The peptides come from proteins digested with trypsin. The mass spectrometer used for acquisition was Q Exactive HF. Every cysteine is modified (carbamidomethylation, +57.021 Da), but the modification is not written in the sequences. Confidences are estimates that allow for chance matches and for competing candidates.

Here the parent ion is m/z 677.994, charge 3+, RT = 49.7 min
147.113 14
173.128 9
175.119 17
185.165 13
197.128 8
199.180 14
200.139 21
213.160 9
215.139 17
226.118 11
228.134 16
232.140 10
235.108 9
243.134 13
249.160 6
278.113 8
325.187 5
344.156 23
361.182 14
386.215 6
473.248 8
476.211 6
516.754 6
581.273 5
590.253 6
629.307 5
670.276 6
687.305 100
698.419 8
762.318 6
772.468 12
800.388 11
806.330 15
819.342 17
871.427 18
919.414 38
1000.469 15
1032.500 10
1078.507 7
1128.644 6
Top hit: unknown